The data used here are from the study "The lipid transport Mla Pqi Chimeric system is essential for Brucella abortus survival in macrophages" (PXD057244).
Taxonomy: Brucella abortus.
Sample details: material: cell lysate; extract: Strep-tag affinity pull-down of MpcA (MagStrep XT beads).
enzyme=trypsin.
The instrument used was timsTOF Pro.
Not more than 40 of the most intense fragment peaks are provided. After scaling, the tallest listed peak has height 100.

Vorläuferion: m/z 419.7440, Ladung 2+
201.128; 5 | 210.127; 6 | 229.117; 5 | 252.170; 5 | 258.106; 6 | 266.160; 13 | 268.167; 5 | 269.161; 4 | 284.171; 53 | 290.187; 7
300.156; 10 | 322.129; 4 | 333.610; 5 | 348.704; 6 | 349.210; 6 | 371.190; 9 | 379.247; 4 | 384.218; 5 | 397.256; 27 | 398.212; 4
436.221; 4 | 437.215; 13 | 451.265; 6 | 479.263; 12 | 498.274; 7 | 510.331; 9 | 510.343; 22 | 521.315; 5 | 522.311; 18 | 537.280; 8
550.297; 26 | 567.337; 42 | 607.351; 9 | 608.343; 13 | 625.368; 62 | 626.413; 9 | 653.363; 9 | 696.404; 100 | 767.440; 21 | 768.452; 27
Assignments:
m/z 284.171: y2 +HK
m/z 397.256: y3 +L
m/z 510.343: y4 +I
m/z 625.368: y5 +D
m/z 696.404: y6 +A
m/z 348.704: y6++
m/z 767.440: y7 +A
m/z 384.218: y7++
m/z 266.160: y2-H2O
m/z 379.247: y3-H2O
m/z 607.351: y5-H2O
m/z 608.343: y5-NH3
m/z 229.117: DI internal
m/z 258.106: AAD internal
m/z 300.156: ADI internal
m/z 371.190: AADI internal
m/z 479.263: DILH internal
Match: AAADILHK
Assignment confidence: 0.99
Mods: none | Cleavages seen: 6 of 7 | Protein match: Universal stress protein (BruAb1_1942, Q57AT6) | Protein positions: 70-77 | Measured neutral mass: 837.473 Da | Stretches of unproven order: H7-K8